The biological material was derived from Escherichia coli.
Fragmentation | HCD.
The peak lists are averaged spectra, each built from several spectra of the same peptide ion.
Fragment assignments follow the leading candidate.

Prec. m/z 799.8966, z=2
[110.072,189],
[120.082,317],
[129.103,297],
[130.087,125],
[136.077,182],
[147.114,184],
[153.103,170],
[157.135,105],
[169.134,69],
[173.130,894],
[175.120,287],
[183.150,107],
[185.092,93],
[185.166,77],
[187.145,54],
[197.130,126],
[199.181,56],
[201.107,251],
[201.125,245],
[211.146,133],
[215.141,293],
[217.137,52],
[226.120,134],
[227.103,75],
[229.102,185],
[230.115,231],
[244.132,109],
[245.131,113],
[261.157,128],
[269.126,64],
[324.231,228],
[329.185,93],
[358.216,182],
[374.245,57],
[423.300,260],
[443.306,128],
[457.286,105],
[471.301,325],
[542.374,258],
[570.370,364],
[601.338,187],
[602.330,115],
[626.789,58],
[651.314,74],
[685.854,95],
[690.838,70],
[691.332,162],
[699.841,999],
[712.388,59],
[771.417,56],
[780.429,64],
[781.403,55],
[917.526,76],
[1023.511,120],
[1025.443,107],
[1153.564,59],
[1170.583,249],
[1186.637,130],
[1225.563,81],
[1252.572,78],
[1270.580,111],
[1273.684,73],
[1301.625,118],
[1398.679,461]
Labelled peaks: 699.841 is y12++; 173.130 is a2; 1398.679 is y12; 120.082 is imm. F; 129.103 is y1-H2O; 201.107 is int. PM-CO; 1170.583 is y10; 201.125 is b2; 229.102 is int. PM; 147.114 is y1; 691.332 is y12-NH3++; 261.157 is y2; 197.130 is int. VP; 130.087 is y1-NH3; 1023.511 is y9; 1301.625 is y11; 244.132 is y2-NH3; 1225.563 is b11; 651.314 is y11++; 690.838 is y12-H2O++; 169.134 is int. VP-CO; 1153.564 is y10-NH3; 374.245 is y3
Matches: {"TVPMFNEALAELNK and a sodium ion in place of a proton (+21.982 Da), position not fixed by the fragments": "99%"}
Source protein: Small ribosomal subunit protein uS2 (rpsB, P0A7V0) | Residues: 46-59 | Taxon: Escherichia coli